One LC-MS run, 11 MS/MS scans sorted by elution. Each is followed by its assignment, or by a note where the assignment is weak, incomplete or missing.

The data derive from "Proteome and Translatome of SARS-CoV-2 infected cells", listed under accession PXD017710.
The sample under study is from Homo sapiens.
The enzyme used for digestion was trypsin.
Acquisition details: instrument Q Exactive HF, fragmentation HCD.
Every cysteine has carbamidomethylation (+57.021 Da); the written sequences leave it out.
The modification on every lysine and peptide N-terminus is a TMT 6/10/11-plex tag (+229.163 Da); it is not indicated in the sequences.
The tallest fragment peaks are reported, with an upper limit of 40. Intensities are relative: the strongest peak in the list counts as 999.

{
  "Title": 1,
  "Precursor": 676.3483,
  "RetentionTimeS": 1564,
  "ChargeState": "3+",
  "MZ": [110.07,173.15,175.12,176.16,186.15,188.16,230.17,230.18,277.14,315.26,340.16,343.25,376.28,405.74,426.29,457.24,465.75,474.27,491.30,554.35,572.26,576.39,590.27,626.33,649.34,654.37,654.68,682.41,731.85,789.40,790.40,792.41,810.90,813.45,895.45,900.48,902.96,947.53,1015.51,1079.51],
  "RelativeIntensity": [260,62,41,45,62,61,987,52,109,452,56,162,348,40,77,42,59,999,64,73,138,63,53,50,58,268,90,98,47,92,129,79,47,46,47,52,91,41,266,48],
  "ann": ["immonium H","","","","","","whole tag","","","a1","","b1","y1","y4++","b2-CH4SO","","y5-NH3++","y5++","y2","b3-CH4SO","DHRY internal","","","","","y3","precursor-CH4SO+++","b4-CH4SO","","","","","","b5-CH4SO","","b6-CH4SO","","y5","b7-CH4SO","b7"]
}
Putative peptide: IM(+15.99)QQMSDHRYDK at M+1 [65%]; else IMQQM(+15.99)SDHRYDK at M+1 [35%]
Same sequence; the site is what is uncertain.
Source protein: N(G),N(G)-dimethylarginine dimethylaminohydrolase 1 (DDAH1, O94760)

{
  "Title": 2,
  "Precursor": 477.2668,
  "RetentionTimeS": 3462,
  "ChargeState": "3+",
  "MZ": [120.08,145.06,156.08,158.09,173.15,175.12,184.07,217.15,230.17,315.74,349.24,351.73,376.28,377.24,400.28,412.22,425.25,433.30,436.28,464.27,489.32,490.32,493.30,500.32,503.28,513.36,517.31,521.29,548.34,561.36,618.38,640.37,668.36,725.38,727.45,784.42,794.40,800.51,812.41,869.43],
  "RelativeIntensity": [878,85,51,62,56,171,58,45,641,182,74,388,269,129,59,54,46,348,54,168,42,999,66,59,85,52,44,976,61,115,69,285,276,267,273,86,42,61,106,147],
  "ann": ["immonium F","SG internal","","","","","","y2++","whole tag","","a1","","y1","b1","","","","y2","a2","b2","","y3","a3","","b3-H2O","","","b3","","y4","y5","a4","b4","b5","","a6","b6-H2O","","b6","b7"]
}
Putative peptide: FSGFGSGAGGK [99%]
Calculated mass: 1428.7767 Da
Precursor mass error: +1.3 ppm
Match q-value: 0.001
Source protein: Nuclear pore complex protein Nup50 (NUP50, Q9UKX7)

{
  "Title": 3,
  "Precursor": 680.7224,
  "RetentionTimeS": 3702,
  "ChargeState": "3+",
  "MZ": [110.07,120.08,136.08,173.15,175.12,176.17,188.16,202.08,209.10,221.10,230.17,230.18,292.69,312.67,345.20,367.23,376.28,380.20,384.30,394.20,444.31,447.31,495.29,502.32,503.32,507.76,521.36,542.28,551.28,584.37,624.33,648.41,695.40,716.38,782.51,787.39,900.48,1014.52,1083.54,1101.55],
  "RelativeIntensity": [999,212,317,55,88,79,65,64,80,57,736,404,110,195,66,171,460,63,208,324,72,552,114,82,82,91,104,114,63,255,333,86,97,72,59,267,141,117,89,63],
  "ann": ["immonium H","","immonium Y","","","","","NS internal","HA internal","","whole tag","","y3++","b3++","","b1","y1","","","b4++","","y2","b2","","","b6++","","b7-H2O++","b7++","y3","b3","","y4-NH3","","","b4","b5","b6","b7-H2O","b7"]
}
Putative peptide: HQEYLNSILQHAK at M+1 [99%]
Calculated mass: 2038.1366 Da
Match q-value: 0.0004

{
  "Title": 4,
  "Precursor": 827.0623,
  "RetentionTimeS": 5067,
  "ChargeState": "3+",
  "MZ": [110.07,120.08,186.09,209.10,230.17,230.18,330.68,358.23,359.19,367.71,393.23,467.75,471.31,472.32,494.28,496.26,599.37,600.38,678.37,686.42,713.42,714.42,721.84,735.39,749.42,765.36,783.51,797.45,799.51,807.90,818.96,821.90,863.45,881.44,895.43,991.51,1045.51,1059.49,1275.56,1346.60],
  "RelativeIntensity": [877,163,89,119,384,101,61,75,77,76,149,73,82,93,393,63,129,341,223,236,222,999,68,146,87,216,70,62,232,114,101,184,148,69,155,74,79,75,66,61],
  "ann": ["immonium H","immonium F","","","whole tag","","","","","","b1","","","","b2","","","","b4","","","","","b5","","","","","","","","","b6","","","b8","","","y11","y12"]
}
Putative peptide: YTPSGQAGAAASESLFVSNHAY with a sodium ion in place of a proton (+21.982 Da) (unlocalised) [40%]; else something unlisted [60%]

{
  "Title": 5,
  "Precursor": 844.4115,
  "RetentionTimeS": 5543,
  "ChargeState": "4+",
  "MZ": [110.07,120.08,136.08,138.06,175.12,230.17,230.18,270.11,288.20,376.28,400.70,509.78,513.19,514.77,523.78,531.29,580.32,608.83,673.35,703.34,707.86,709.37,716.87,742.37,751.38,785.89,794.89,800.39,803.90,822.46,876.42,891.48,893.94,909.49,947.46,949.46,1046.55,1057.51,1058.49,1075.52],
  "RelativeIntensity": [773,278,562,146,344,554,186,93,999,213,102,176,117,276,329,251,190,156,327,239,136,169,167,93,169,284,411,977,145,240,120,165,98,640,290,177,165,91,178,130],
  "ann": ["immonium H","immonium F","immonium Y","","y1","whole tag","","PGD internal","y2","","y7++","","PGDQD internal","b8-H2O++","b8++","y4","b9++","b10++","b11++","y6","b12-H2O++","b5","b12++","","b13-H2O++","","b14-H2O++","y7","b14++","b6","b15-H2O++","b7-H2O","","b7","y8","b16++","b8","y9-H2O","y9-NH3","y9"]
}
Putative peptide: TFSGSLSHLGESSSYQGTGSVQFPGDQDLR at M+1 [99%]
Calculated mass: 3372.6061 Da
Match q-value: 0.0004
Source protein: Cyclin-dependent kinase 12 (CDK12, Q9NYV4)

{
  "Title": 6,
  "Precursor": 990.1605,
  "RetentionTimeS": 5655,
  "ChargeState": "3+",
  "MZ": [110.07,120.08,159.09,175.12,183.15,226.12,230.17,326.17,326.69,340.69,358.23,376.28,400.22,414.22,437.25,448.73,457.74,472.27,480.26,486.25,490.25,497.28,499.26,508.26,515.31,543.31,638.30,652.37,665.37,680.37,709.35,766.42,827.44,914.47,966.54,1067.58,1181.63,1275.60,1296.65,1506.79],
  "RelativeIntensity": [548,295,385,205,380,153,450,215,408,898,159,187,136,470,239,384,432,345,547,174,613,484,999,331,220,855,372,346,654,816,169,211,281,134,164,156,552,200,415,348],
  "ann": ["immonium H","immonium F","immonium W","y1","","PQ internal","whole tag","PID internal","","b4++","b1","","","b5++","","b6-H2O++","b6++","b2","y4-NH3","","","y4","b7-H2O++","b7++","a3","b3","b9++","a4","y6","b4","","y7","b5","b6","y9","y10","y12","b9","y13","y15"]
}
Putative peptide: QNAHFSTMEWPIDGGTSLTPAPPQR at M+1 [99%]
Calculated mass: 2966.4548 Da
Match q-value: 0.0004
Source protein: LLGL scribble cell polarity complex component 2 (LLGL2, Q6P1M3)

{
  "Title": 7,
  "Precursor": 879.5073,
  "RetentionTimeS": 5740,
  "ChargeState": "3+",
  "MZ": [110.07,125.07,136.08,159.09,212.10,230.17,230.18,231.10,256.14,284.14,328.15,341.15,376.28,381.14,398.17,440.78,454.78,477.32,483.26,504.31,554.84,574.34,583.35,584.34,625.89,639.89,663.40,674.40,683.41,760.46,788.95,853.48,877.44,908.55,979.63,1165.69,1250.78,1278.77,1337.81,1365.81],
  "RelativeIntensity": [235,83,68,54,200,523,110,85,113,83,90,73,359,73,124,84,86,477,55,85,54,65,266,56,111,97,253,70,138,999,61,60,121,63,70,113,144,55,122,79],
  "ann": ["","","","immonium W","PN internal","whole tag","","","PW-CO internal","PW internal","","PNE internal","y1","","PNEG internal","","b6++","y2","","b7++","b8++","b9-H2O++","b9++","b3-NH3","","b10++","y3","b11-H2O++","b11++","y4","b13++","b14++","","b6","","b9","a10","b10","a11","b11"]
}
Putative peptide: SRQPPLVTGISPNEGIPWTK at M+1 [99%]
Calculated mass: 2634.4899 Da
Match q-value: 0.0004
Source protein: Exocyst complex component 2 (EXOC2, Q96KP1)

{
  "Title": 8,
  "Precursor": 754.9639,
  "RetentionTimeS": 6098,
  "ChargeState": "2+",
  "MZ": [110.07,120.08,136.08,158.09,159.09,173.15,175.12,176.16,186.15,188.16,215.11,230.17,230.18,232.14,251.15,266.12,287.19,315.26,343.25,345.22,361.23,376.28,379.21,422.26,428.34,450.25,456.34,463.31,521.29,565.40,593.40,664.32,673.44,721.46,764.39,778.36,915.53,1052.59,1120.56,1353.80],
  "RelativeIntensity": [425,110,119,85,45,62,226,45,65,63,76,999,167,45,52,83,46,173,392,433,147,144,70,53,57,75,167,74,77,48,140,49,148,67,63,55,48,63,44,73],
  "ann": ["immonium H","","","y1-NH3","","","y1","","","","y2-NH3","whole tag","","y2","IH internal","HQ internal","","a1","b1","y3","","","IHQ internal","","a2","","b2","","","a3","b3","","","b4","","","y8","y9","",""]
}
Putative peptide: LIHQLLTDIGR at M+1 [99%]
Calculated mass: 1506.9085 Da
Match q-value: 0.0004
Source protein: Serine/threonine-protein kinase mTOR (MTOR, P42345)

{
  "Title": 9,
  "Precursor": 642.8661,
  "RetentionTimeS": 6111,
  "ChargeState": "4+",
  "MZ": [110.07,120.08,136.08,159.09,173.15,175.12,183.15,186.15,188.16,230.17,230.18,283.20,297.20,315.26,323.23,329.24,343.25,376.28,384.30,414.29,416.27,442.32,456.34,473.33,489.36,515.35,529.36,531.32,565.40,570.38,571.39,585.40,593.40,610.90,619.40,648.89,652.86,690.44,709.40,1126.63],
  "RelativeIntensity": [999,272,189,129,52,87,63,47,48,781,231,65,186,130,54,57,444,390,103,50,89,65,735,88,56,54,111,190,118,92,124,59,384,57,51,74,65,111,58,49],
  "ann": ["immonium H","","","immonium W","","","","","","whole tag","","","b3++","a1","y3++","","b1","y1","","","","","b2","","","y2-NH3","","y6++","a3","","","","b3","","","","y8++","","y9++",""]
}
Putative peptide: LLHITDNNLQDWTEIRK at M+1 [99%]
Calculated mass: 2566.4273 Da
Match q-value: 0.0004
Source protein: Tubulin-specific chaperone cofactor E-like protein (TBCEL, Q5QJ74)

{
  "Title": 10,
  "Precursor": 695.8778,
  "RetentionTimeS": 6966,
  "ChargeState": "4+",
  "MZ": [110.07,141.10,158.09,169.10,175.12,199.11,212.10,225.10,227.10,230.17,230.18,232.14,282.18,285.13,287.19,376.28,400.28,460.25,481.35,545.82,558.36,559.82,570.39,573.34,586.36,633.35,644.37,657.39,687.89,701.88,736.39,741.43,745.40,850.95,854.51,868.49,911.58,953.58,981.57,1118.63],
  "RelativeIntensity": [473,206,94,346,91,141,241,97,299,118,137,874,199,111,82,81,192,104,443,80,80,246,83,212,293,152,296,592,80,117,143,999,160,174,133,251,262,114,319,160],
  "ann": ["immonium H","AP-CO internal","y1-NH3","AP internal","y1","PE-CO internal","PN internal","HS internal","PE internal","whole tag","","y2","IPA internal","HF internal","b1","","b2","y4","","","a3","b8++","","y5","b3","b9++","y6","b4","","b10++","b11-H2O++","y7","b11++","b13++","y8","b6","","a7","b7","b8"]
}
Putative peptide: GLWAPNLHFHSPNPEIPALLDGR [99%]
Calculated mass: 2779.4761 Da
Precursor mass error: +2.2 ppm
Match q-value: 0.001
Source protein: Fatty acid synthase (FASN, P49327)

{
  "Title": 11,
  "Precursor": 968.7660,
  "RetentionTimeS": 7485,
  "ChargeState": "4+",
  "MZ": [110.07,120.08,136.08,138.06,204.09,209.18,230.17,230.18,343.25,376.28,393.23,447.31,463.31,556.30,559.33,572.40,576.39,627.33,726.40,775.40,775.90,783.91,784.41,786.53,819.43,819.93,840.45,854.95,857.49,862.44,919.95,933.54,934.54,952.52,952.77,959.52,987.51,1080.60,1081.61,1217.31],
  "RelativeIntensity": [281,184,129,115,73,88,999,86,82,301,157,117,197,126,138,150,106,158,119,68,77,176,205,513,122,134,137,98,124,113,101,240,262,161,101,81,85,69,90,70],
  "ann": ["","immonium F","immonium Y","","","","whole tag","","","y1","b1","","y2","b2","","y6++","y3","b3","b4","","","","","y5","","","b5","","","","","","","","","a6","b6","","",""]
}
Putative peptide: YYAVNFPM(+15.99)RDGIDDESYGQIFKPIISK at M+2 [80%]; else YYAVNFPM(+15.99)RDGIDDESYGQ(+0.98)IFKPIISK at M+1 [5%]
The 1 Da shift has two readings: isotope or deamidation.
Source protein: Histone deacetylase 2 (HDAC2, Q92769)